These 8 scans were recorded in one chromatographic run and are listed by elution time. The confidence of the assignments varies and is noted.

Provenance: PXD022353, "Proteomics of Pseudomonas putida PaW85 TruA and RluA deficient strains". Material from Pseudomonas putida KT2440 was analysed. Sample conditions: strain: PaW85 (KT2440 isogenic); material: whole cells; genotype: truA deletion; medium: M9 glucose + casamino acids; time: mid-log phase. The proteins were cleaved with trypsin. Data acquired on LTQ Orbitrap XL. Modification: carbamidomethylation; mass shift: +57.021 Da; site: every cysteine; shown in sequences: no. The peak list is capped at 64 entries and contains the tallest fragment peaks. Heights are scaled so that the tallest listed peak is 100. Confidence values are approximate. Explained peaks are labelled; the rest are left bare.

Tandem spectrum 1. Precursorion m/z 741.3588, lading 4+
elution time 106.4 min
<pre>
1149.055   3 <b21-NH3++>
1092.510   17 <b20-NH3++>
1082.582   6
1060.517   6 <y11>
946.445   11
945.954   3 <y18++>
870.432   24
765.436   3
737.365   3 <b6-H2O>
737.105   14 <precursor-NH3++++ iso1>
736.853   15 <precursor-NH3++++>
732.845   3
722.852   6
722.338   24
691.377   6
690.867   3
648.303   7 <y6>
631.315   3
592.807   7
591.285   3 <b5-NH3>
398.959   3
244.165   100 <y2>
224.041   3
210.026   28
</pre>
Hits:
  QVKDHFNTTSYQTTHLNGGAIMGTDPK via the M+1 peak | about even, 55%

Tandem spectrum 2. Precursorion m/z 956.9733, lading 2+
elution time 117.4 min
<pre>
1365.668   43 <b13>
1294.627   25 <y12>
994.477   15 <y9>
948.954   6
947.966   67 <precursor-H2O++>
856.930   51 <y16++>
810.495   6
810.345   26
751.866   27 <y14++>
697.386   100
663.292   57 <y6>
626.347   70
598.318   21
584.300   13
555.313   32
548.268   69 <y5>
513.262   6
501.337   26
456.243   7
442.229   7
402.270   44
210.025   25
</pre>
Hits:
  EAPLHASNVAIFN[Deamidated]GETNK | highly likely, 90%

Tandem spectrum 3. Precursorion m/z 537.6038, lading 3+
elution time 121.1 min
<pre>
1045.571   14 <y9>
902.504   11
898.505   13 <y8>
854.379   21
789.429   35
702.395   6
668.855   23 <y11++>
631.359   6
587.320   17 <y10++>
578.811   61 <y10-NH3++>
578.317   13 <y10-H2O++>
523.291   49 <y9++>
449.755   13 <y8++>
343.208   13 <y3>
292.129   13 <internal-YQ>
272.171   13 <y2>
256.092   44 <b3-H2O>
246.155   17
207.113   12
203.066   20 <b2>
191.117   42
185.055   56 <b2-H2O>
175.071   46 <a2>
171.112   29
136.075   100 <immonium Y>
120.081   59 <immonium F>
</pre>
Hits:
  DSAYQFAQDKLAPR via the M+1 peak | almost certain, 99%

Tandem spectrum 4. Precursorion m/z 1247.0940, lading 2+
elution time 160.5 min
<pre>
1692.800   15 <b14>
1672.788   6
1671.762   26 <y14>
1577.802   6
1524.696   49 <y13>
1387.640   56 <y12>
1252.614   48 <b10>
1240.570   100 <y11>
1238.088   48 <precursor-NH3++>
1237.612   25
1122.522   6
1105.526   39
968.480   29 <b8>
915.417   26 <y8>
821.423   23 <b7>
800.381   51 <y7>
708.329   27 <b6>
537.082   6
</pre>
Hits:
  HLEQAELFHFPLDDAAHQSMR via the M+1 peak | highly likely, 90%

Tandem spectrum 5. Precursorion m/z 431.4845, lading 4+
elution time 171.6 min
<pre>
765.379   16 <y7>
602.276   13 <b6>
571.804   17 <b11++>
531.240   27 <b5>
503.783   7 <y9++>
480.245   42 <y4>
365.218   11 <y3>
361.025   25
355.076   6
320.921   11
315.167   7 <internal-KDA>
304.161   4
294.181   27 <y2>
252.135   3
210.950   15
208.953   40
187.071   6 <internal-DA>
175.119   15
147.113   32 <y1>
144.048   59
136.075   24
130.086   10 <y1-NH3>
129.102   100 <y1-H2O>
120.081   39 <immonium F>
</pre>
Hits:
  KASEDALLKDAVDAFK via the M+2 peak | almost certain, 99%

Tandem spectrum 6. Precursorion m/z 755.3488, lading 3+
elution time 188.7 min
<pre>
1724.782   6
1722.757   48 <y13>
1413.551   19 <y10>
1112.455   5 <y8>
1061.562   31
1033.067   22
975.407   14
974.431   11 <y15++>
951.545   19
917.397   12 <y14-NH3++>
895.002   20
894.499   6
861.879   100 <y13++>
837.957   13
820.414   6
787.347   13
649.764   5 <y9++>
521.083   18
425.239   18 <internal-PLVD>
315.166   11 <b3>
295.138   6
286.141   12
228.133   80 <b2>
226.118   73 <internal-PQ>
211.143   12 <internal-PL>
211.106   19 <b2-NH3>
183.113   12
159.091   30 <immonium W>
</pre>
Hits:
  LNSPQPLVDWHERYFDDM via the M+2 peak | highly likely, 90%

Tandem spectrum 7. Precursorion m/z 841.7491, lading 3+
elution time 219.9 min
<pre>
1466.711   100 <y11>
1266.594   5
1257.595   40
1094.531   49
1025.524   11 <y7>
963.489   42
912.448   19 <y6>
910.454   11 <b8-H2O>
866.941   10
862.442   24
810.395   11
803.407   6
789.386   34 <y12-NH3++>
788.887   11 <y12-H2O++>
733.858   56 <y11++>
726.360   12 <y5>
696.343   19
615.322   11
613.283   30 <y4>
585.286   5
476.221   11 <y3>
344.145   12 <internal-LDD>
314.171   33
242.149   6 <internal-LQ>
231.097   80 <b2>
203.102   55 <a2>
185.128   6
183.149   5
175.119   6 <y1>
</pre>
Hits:
  TELDDLQLQPEQSLWLHWDR via the M+1 peak | highly likely, 85%

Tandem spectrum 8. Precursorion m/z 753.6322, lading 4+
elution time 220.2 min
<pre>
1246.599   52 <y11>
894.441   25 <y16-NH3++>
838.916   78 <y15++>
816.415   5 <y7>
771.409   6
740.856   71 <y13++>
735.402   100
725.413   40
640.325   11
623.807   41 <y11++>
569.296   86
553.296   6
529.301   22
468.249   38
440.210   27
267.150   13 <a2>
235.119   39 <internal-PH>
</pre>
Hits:
  FFNTLLGLNWQPVPHPFADHAQFSAR via the M+1 peak | about even, 50%